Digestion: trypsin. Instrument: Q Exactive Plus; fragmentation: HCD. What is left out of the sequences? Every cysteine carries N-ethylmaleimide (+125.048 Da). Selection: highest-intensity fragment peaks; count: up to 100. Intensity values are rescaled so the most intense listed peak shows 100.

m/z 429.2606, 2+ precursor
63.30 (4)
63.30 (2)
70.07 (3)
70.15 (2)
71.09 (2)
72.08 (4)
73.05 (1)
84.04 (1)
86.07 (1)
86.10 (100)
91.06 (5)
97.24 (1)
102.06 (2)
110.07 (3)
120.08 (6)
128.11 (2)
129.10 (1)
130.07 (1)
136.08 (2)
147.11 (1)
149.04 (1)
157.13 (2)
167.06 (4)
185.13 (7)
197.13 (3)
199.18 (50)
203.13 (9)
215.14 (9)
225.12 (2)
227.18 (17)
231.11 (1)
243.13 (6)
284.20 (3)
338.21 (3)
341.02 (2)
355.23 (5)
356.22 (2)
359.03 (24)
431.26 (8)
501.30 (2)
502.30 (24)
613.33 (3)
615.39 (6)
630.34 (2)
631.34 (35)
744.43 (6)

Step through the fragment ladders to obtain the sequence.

Precursor: m/z 429.2606; charge: 2+; neutral mass: 856.507 Da.

Beginning at water plus a proton (19.018), read the y ions from the C-terminus:
y1 185.13: +166.11 = R(+10.01)
y3 355.23: +170.10 = a gap consistent with A + V, or G + L/I
y4 502.30: +147.07 = F
y5 631.34: +129.04 = E
y6 744.43: +113.09 = L/I
Between the last y ion and the whole peptide (MH+): 113.08 = L/I

b ladder, starting at 1.007 for a proton, read from the N-terminus:
b2 227.18: +226.17 = perhaps L/I + L/I
b3 356.22: +129.04 = E

The steps fix LLEF<170.10>R[Label:13C(6)15N(4)], where a mass stands for residues that they leave open. I and L are not distinguished.

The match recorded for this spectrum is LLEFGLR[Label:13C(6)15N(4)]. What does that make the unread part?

- GL: calculated 170.106, observed 170.10
The whole peptide comes to 856.505 Da, against 856.507 measured.

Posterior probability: 99%
Fragment matches: imm E-H2O at 84.04 | imm L/I at 86.10 | imm E at 102.06 | imm F at 120.08 | y1 at 185.13 | a2 at 199.18 | int LE-CO at 215.14 | int LE-H2O at 225.12 | b2 at 227.18 | int LE at 243.13 | b3-H2O at 338.21 | y3 at 355.23 | b3 at 356.22 | y4 at 502.30 | y5-H2O at 613.33 | y5 at 631.34 | y6 at 744.43